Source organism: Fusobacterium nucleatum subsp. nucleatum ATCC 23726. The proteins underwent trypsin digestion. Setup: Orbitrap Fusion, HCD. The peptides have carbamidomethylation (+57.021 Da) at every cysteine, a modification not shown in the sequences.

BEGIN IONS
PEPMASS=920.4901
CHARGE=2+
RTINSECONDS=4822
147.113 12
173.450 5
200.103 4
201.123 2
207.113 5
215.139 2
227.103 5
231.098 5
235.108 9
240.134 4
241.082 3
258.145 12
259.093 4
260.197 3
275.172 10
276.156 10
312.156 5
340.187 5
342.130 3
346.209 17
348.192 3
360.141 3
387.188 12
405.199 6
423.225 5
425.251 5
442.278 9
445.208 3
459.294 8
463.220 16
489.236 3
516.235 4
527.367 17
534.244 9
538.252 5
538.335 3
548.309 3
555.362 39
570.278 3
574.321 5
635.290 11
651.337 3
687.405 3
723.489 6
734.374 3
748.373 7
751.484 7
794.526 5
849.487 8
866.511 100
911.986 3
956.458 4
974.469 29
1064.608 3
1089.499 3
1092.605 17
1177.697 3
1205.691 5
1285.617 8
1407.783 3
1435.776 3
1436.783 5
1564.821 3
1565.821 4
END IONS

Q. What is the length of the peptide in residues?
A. 16 residues long.

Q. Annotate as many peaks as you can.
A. y1 +K = 147.113, y2 +E = 276.156, y3 +E = 405.199, y4 +E = 534.244, y5 +T = 635.290, y6 +L = 748.373, y8 +PE = 974.469, y9 +D = 1089.499, y11 +PV = 1285.617, b4 = 442.278, b5 +I = 555.362, b7 +PV = 751.484, b8 +D = 866.511, b10 +PE = 1092.605, b11 +L = 1205.691, b13 +TE = 1435.776, b14 +E = 1564.821, y2-H2O = 258.145, y3-H2O = 387.188, y4-H2O = 516.235, y8-H2O = 956.458, b4-NH3 = 425.251, b5-NH3 = 538.335, b8-NH3 = 849.487, a5 = 527.367, a7 = 723.489, a10 = 1064.608, a11 = 1177.697, a13 = 1407.783, int TL = 215.139, int PE = 227.103, int TE = 231.098, int EE-H2O = 241.082, int EE = 259.093, int PVD = 312.156, int PEL = 340.187, int DPE = 342.130, int TEE = 360.141, int PVDPE = 538.252, int PELTE = 570.278, int PVDPEL = 651.337, b13 M+1 = 1436.783, b14 M+1 = 1565.821

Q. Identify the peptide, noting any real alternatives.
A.
1. RTLAIPVDPELTEEEK (firm)

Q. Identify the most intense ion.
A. m/z 866.511: b8, the first 8 residues (RTLAIPVD), charge 1+.

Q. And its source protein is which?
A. DegT/DnrJ/EryC1/StrS aminotransferase family protein (degT, D5RFH1), residues 376 to 391.

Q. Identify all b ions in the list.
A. b4, b5, b7, b8, b10, b11, b13 and b14.